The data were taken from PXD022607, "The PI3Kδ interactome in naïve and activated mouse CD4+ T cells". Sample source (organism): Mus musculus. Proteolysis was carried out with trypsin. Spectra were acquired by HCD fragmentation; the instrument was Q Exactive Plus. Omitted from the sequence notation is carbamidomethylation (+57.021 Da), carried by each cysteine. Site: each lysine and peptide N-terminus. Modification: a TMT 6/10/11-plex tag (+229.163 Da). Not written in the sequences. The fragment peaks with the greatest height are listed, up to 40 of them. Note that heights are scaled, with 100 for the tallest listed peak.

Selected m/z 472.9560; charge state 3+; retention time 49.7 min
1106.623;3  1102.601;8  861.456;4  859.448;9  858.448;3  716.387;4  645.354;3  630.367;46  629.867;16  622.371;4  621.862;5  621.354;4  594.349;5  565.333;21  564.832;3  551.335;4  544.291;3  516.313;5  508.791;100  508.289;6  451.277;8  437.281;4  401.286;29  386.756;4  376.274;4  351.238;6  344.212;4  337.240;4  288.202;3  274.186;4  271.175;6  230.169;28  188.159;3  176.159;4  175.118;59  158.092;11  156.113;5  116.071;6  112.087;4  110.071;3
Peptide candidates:
1) NKAEN(+0.98)LLR, probability 99%
Modifications: deamidation on N5 | Chemical formula: C56[13C]8H111N15[15N]2O18 | Precursor mass error: -2.8 ppm | Matched intensity: 65% | Bond coverage: 7 of 7 | Source protein: Phosphatidylinositol 3-kinase regulatory subunit alpha (Pik3r1, P26450) | Location: 632-639 | Neutral mass: 1415.846 Da | Order not shown by the fragments: none
Peak labels: 112.09 immonium R-NH3, 158.09 y1-NH3, 175.12 y1, 230.17 cleaved tag, 271.18 y2-NH3, 288.20 y2, 344.21 b1, 351.24 b2^2+, 386.76 b3^2+, 401.29 y3, 451.28 b4^2+, 508.79 b5^2+, 516.31 y4, 565.33 b6^2+, 645.35 y5, 716.39 y6